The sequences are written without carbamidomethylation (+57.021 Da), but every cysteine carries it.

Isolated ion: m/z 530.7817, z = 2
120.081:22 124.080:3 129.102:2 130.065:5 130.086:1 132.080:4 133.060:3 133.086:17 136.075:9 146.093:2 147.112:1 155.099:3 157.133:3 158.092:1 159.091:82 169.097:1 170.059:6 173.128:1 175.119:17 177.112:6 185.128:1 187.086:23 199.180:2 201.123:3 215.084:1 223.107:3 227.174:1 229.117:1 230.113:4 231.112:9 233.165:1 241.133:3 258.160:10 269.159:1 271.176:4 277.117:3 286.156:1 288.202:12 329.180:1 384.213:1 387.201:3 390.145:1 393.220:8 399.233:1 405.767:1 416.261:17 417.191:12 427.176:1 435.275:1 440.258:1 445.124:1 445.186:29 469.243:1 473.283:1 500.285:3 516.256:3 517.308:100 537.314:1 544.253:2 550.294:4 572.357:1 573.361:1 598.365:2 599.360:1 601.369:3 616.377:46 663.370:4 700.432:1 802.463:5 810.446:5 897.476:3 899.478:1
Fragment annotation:
175.119	y1 +R
288.202	y2 +L
416.261	y3 +Q
517.308	y4 +T
616.377	y5 +V
802.463	y6 +W
445.186	b3 +[-17.0265]-QFW
544.253	b4 +V
158.092	y1-NH3
271.176	y2-NH3
399.233	y3-NH3
500.285	y4-NH3
598.365	y5-H2O
393.220	y6-NH3 2+
427.176	b3-H2O
231.112	a2
417.191	a3
516.256	a4
173.128	internal VT-CO
201.123	internal VT
230.113	internal TQ
258.160	internal WV-CO
286.156	internal WV
329.180	internal VTQ
387.201	internal WVT
120.081	imm F
159.091	imm W
Proposed sequence: [-17.0265]-QFWVTQLR
Assignment confidence: almost certain
Close rivals: none
Modifications: cyclisation to pyroglutamate on the N-terminus; Calculated monoisotopic mass: 1059.5502 Da; Organism: Homo sapiens; Neutral mass: 1059.549 Da

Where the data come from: Derived from Homo sapiens. The protease used was trypsin. Fragmented using HCD.